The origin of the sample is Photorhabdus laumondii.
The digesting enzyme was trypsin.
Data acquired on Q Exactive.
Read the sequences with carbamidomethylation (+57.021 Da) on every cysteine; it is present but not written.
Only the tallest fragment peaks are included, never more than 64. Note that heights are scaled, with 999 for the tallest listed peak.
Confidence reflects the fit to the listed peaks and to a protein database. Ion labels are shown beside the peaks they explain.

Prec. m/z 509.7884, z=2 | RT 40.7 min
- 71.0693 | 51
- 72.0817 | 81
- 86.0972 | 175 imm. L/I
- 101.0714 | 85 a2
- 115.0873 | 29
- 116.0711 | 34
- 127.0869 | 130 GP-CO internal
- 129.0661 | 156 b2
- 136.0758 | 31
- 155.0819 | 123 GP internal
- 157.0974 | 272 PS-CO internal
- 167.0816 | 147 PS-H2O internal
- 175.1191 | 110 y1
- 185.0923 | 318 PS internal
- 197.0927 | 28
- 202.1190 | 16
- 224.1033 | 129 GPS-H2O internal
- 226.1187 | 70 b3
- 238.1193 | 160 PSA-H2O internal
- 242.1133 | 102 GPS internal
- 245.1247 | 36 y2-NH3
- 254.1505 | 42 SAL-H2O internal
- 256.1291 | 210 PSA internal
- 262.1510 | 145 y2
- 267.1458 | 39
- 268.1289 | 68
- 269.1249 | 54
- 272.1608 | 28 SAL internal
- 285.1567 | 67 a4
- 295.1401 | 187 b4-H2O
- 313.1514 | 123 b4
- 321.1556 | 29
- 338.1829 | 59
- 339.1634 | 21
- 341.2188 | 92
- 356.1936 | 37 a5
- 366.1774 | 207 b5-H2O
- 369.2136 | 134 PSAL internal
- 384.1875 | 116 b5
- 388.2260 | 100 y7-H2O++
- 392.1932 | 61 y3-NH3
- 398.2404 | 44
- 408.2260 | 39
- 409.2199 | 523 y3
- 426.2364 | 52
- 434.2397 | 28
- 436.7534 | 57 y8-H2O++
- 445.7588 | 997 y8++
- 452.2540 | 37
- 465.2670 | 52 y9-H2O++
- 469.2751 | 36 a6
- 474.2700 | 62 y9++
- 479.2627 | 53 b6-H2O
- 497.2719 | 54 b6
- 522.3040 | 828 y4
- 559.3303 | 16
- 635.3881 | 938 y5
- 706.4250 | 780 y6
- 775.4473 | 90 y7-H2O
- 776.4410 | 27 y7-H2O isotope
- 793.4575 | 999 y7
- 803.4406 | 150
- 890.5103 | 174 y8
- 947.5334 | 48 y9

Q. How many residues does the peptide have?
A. The peptide has 10 residues.

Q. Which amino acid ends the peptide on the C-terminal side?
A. It is arginine (R).

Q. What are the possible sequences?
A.
1. AGPSALIFSR [99%]

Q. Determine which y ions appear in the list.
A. y1, y2, y3, y4, y5, y6, y7, y8 and y9.

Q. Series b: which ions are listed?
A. b2, b3, b4, b5 and b6.

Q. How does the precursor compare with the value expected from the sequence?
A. Theoretical m/z 509.7876; mass error +1.5 ppm.

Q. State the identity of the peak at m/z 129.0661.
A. That's b2 at m/z 129.0661, in other words the first 2 residues (AG), charge 1+.